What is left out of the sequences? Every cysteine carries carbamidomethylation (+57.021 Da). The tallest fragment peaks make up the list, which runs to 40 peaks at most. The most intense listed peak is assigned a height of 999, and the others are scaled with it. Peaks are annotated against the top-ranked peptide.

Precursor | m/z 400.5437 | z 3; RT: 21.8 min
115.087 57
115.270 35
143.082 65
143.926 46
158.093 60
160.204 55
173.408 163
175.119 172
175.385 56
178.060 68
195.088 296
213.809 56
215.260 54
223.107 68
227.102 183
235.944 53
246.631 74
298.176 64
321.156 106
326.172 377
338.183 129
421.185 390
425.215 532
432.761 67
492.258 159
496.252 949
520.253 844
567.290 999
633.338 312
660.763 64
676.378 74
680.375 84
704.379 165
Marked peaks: 175.119 y1, 338.183 y2, 425.215 y3, 496.252 y4, 567.290 y5, 680.375 y6, 195.088 b2, 421.185 b4, 520.253 b5, 633.338 b6, 704.379 b7, 158.093 y1-NH3, 321.156 y2-NH3, 492.258 a5, 676.378 a7, 115.087 int(AA-CO), 143.082 int(AA), 227.102 int(PE), 326.172 int(PEV)
Suggested sequence: GHPEVLAASYR
ID confidence: almost certain, 99%
Theoretical neutral mass: 1198.6095 Da | Explained intensity: 87% | Bonds covered: 8 of 10 | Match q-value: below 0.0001 | Protein: Uncharacterized protein (FEAC_28420, A0A0D8FT56) | Position in protein: 181-191 | Protein's organism: Ferrimicrobium acidiphilum | Residues whose order the peaks leave open: G1-H2, P3-E4

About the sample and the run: Material from Ferrimicrobium acidiphilum DSM 19497 was analysed. Sample conditions: strain: DSM 19497; material: cells. The peptides come from proteins digested with trypsin. The measurements used Orbitrap Fusion as the mass spectrometer and HCD for fragmentation.